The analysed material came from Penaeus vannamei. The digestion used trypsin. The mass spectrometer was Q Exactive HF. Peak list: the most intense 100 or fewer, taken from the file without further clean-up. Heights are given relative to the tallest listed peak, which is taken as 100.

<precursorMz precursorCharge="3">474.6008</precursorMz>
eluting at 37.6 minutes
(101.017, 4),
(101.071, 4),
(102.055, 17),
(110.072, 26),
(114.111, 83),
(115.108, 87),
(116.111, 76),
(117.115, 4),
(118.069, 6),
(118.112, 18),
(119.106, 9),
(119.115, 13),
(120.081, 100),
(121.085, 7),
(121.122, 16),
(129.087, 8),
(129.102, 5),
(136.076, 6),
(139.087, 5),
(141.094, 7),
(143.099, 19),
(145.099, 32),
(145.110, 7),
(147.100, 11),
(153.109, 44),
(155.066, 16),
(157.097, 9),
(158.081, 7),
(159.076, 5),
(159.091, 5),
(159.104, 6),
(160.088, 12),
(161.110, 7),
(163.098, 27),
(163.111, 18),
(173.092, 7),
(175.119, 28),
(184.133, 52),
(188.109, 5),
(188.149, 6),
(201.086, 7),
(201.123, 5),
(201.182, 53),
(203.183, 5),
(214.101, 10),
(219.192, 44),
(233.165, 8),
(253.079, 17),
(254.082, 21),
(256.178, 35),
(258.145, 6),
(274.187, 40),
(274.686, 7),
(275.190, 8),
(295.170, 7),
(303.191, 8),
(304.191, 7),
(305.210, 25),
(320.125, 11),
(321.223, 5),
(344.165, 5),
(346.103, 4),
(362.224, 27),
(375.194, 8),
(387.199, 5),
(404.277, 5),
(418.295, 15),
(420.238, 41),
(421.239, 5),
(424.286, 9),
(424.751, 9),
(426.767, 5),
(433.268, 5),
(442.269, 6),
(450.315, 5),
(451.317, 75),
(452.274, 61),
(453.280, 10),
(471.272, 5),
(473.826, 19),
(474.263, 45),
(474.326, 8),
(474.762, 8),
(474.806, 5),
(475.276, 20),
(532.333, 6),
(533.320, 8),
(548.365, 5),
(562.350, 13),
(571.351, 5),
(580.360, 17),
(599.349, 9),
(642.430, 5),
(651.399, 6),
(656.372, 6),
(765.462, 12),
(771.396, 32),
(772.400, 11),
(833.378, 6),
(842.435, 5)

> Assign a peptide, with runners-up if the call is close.
[iTRAQ8plex]-FFGDAEK[iTRAQ8plex] [high, 98%]

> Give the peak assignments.
ion	m/z
reporter ion	115.108
reporter ion	114.111
reporter ion	116.111
y1	451.317
b1	452.274
b4	771.396
tag ion	305.210
reporter ion	118.112
y2	580.360
imm. E	102.055
reporter ion	121.122
y2-H2O	562.350
reporter ion	119.115
b4 isotope	772.400
b1 isotope	453.280
b2	599.349
a1	424.286
reporter ion	119.106
y3	651.399
b3	656.372
a2	571.351
b5	842.435
reporter ion	117.115

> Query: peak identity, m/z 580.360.
m/z 580.360 is labelled y2, which refers to the last 2 residues (EK), charge 1+.

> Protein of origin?
Calreticulin (C7M84_018666, A0A3R7PYG5), residues 54 to 60; it is shared, with other genes numbering 1.

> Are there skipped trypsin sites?
No missed sites.